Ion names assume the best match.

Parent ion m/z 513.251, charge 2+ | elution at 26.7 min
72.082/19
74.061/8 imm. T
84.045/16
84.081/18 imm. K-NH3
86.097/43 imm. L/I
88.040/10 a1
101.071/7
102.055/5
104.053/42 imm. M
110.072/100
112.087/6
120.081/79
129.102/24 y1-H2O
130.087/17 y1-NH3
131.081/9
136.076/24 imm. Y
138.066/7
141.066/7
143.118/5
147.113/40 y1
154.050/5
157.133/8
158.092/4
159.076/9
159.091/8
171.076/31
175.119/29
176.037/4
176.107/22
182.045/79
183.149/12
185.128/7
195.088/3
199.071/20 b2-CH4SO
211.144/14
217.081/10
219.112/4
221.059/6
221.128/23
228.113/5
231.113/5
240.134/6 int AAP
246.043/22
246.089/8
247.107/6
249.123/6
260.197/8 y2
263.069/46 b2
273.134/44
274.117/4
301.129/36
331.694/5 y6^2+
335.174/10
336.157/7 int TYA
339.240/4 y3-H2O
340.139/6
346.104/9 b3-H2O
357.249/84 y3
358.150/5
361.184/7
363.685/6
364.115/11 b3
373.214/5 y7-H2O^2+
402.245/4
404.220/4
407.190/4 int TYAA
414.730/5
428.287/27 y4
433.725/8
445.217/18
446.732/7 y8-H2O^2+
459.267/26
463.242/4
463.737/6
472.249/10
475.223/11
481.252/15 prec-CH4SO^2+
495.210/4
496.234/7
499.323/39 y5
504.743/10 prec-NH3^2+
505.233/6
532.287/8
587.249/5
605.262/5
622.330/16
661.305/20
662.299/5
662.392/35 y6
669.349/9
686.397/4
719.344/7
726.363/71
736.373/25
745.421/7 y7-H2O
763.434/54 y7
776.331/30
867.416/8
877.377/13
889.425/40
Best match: DM[Oxidation]TYAAPLK - 0.99
Calculated monoisotopic mass: 1024.4899 Da
Bond coverage: 7 of 8
Source protein: DNA-directed RNA polymerase subunit beta (rpoB, A1B015)
Measured neutral mass: 1024.487 Da
Order not fixed by the main ion series: D1-M2
Likely also present: ASMNYGLNR, charge 2, m/z 513.25; its peaks: 159.076: b2 | 175.119: y1 | 402.245: y3 | 459.267: y4 | 622.330: y5 | 736.373: y6 | 867.416: y7

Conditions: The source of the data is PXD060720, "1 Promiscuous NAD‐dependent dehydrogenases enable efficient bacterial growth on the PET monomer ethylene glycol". Sample source (organism): Paracoccus denitrificans SD1. Sample details: material: cells. The peptides result from digestion with trypsin. Note that the data were acquired on Orbitrap Exploris 480 with HCD fragmentation.